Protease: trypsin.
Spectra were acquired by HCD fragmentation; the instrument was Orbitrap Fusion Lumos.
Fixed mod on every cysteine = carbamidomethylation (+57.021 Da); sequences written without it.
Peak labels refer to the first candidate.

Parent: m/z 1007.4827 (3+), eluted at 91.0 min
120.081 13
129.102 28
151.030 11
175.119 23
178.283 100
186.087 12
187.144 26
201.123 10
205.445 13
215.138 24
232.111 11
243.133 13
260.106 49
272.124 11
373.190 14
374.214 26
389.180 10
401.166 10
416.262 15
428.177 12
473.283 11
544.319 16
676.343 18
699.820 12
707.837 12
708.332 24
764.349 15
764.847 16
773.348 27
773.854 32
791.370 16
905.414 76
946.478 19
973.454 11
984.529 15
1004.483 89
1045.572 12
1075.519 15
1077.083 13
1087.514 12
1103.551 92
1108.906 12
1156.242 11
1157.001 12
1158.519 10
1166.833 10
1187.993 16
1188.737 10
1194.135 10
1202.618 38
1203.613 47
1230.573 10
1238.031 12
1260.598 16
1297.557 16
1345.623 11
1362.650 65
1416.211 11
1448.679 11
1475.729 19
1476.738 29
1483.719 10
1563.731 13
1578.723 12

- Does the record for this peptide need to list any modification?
  No, nothing to report.

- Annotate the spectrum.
  y1 = 175.119 | y3 = 416.262 | y5 = 676.343 | y6 = 791.370 | y7 = 905.414 | y8 = 1004.483 | y9 = 1103.551 | y10 = 1202.618 | y11 = 1362.650 | y12 = 1475.729 | b2 = 243.133 | b9 = 973.454 | b14^2 = 707.837 | b15^2 = 773.348 | y11-NH3 = 1345.623 | b15-H2O^2 = 764.349 | a2 = 215.138 | internal GQ = 186.087 | internal LS = 201.123 | internal CV-CO = 232.111 | internal CV = 260.106 | internal LCV = 373.190 | b15-H2O^2 13C = 764.847 | b15^2 13C = 773.854 | y10 13C = 1203.613 | y12 13C = 1476.738

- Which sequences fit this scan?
  * ELSSGQKDQGQAANMLCVVVNDMEQLR (confidence 99%)

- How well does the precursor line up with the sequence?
  The calculated m/z is 1007.4793, so the error is +3.4 ppm.

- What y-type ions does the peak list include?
  y1, y3, y5, y6, y7, y8, y9, y10, y11 and y12.